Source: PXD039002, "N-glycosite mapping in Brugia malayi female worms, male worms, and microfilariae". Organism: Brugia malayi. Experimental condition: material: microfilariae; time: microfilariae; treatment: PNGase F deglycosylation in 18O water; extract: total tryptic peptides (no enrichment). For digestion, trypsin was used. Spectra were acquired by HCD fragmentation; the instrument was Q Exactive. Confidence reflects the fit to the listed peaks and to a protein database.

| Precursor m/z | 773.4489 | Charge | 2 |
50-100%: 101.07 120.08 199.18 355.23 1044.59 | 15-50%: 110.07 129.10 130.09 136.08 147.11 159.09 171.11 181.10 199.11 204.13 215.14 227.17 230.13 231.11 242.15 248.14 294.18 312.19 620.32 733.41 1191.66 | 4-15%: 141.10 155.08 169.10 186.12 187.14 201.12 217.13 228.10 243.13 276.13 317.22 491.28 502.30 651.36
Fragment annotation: 147.11 = y1 +K; 204.13 = y2 +G; 317.22 = y3 +L; 491.28 = y5 +SS; 620.32 = y6 +E; 733.41 = y7 +I; 1044.59 = y10 +PTL; 1191.66 = y11 +F; 227.17 = b2 +LL; 355.23 = b3 +Q; 502.30 = b4 +F; 129.10 = y1-H2O; 130.09 = y1-NH3; 186.12 = y2-H2O; 651.36 = y12-H2O++; 199.18 = a2; 171.11 = internal LG; 181.10 = internal PT-H2O; 187.14 = internal TL-CO; 199.11 = internal PT; 201.12 = internal SL; 215.14 = internal TL; 242.15 = internal LQ; 243.13 = internal IE; 248.14 = internal QF-CO; 276.13 = internal QF; 294.18 = internal PTL-H2O; 312.19 = internal PTL; 101.07 = imm(Q); 120.08 = imm(F)
Likeliest peptide: LLQFPTLIESSLGK (confidence 99%)
PTMs: none
Monoisotopic mass: 1544.8814 Da
Mass error: +1.2 ppm
Backbone bonds with an ion: 9 of 13
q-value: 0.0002